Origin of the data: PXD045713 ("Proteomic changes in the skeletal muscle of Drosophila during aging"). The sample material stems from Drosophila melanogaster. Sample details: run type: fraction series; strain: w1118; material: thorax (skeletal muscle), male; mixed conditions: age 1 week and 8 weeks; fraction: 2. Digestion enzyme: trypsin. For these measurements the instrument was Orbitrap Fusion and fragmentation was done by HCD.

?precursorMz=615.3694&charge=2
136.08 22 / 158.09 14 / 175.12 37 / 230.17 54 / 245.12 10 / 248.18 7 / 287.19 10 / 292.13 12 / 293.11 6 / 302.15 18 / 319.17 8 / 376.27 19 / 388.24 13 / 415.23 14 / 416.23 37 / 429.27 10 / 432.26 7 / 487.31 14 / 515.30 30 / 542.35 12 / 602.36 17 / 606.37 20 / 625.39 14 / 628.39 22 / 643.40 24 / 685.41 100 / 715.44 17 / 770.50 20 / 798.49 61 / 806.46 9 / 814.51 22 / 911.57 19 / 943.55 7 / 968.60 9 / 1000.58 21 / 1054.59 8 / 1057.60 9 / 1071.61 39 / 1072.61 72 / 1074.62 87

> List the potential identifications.
[TMT6plex]-GEVLGILGSR, 90%

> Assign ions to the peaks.
685.41 b5+
798.49 b6+
230.17 whole tag
416.23 b2+
175.12 y1+
515.30 b3+
814.51 y8+
628.39 b4+
606.37 prec-H2O++
770.50 a6+
911.57 b7+
302.15 y3-NH3+
715.44 y7+
602.36 y6+
158.09 y1-NH3+
415.23 y4-NH3+
487.31 a3+
388.24 a2+
245.12 y2-NH3+
287.19 b1+
968.60 b8+
319.17 y3+
943.55 y9+
432.26 y4+